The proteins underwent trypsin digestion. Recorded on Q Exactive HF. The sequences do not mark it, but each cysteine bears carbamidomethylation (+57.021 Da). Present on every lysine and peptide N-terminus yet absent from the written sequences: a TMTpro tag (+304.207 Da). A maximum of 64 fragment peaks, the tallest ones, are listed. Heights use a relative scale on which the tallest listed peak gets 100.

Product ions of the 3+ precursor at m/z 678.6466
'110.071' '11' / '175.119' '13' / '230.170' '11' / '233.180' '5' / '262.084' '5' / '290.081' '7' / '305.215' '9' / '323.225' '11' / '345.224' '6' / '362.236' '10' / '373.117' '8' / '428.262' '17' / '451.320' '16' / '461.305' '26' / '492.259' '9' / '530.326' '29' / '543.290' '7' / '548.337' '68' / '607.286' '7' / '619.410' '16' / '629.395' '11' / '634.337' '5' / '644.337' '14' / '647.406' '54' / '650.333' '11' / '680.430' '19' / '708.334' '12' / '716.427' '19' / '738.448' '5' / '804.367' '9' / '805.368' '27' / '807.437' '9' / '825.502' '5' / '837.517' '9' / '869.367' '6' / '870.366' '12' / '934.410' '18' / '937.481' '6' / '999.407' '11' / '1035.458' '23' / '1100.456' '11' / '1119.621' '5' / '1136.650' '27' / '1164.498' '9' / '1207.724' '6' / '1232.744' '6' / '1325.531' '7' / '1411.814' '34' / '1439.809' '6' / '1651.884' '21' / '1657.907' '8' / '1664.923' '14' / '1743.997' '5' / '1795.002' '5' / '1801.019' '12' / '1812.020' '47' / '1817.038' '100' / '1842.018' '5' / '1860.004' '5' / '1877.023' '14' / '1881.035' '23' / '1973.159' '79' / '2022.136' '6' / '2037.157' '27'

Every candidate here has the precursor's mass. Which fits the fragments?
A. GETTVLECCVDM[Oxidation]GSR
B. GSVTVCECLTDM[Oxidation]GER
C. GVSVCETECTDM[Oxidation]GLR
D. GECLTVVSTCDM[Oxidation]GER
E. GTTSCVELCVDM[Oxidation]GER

Option C. Matching the b and y ions to the spectrum gives 2 for A, 3 for B, 10 for C, 2 for D and 2 for E.

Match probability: 0.99
Explained peaks: 175.119 [y1 +R], 345.224 [y3 +GL], 492.259 [y4 +M[Oxidation]], 607.286 [y5 +D], 708.334 [y6 +T], 362.236 [b1 +G], 461.305 [b2 +V], 548.337 [b3 +S], 647.406 [b4 +V], 807.437 [b5 +C], 428.262 [y4-64], 543.290 [y5-64], 644.337 [y6-64], 804.367 [y7-64], 530.326 [b3-18], 629.395 [b4-18], 619.410 [a4], 305.215 [intact tag]